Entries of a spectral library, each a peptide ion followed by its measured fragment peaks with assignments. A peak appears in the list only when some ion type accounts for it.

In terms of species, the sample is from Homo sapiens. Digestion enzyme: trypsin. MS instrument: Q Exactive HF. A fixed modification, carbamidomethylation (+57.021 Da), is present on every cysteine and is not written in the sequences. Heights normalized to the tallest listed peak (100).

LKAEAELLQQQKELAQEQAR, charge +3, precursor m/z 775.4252
175.12 64 y1
242.19 81 b2
313.22 26 b3
314.17 22 internal AEL
374.22 22 y3
401.17 23 internal AEAE
503.26 25 y4
631.32 40 y5
702.35 78 y6
720.37 35 y12-NH3^2
755.42 35 b7
815.44 72 y7
942.01 29 y16^2
944.48 100 y8
1006.54 30 y17^2
1033.53 35 y18-NH3^2
1072.58 54 y9
1073.58 57 y9+i
1200.63 74 y10
1328.69 41 y11
1329.70 53 y11+i
1456.76 34 y12
ID confidence: near certain, 99%